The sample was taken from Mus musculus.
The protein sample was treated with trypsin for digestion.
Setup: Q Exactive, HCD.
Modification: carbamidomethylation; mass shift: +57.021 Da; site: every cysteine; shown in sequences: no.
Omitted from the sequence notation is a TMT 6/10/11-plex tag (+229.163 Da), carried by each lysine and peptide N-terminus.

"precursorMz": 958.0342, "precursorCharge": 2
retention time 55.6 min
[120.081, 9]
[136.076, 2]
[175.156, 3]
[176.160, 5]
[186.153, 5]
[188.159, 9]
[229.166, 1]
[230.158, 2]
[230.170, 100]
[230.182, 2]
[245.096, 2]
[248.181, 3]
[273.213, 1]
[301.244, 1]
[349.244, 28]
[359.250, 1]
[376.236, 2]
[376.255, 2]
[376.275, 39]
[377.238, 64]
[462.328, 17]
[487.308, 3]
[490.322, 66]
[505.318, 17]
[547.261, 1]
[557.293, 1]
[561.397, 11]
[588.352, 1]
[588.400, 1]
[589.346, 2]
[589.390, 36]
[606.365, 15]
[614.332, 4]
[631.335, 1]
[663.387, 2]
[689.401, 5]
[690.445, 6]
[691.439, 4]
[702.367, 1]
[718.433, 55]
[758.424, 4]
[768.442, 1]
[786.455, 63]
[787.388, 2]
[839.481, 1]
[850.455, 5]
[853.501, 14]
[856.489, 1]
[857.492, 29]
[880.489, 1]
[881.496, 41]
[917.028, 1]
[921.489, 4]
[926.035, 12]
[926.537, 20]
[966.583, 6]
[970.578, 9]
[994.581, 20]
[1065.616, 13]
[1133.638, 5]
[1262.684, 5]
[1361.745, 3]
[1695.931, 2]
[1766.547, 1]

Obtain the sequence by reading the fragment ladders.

With a charge of 2+, the precursor at m/z 958.0342 amounts to 1914.054 Da as a neutral molecule.

From a start of water plus a proton (19.018), the y ions read from the C-terminal end:
y1 376.275: +357.257 = K(+229.16)
y2 505.318: +129.043 = E
y3 606.365: +101.047 = T
y5 850.455: +244.090 = possibly M(+15.99) + P
y6 921.489: +71.034 = A
MH+ - last y ion: 993.57 = unidentified residues

For the b series, read from the N-terminus and start from a proton (1.007):
b1 377.238: +376.231 = F with the terminal +229.16
b2 490.322: +113.084 = L/I
b3 589.390: +99.068 = V
b4 718.433: +129.043 = E
b5 881.496: +163.063 = Y
b6 994.581: +113.085 = L/I
b7 1065.616: +71.035 = A

That gives FLVEYLA[gap 244.090]TEK; these steps do not settle the rest. Any L could be I.

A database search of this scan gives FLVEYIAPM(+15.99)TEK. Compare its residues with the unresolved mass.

PM(+15.99) weighs 244.088, for the gap of 244.090.
Its calculated mass is 1914.058 Da, and the precursor gives 1914.054.

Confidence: almost certain, 99%
Interpreted peaks:
* 376.275 = y1
* 505.318 = y2
* 606.365 = y3
* 850.455 = y5
* 921.489 = y6
* 377.238 = b1
* 490.322 = b2
* 589.390 = b3
* 718.433 = b4
* 881.496 = b5
* 994.581 = b6
* 1065.616 = b7
* 359.250 = y1-NH3
* 487.308 = y2-H2O
* 588.352 = y3-H2O
* 689.401 = y4-CH4SO
* 786.455 = y5-CH4SO
* 857.492 = y6-CH4SO
* 970.578 = y7-CH4SO
* 1133.638 = y8-CH4SO
* 1262.684 = y9-CH4SO
* 1361.745 = y10-CH4SO
* 349.244 = a1
* 462.328 = a2
* 561.397 = a3
* 853.501 = a5
* 966.583 = a6
* 926.035 = precursor-CH4SO++
* 245.096 = PM(+15.99) internal
* 120.081 = immonium F
* 136.076 = immonium Y
* 230.170 = cleaved tag
* 926.537 = precursor-CH4SO++ isotope